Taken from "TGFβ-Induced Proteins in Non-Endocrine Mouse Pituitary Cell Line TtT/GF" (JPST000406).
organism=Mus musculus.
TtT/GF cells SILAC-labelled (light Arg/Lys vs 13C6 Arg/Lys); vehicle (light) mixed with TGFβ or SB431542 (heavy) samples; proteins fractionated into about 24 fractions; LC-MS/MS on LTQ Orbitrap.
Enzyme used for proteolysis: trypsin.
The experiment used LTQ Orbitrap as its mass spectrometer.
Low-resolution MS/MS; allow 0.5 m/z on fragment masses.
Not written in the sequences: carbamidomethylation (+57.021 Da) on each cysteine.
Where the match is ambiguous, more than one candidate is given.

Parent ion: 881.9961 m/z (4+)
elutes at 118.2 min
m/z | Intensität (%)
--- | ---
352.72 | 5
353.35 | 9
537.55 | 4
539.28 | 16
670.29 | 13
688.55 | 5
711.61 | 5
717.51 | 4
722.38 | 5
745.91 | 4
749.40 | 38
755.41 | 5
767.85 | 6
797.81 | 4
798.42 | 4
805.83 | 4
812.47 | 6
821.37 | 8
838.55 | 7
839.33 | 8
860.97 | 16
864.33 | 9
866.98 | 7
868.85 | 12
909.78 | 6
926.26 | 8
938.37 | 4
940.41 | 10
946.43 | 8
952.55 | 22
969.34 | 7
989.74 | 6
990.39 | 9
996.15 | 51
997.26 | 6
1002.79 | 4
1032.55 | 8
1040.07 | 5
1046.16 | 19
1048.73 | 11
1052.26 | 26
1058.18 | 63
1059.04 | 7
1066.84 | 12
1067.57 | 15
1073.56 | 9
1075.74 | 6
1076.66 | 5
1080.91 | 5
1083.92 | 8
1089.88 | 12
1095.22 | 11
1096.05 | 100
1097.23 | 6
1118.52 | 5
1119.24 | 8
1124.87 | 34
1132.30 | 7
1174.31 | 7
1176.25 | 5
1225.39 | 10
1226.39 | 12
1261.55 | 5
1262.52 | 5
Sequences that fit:
1. IIAPPER(+6.02)K(+6.02)YSVWIGGSILASLSTFQQMWISK(+6.02): 0.99
Theoretical neutral mass: 3523.9400 Da
Explained intensity: 41%
Backbone bonds with an ion: 10 of 30
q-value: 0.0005
Fragment annotation: [(353.35, "y3"), (539.28, "y4"), (670.29, "y5"), (798.42, "y6"), (1073.56, "y8"), (1261.55, "y10"), (940.41, "b17^2"), (1032.55, "b19^2"), (1176.25, "b22^2"), (996.15, "b27^3"), (1058.18, "b28^3"), (1096.05, "b29^3"), (1067.57, "b20-17^2 or b20-18^2"), (1262.52, "y10 13C")]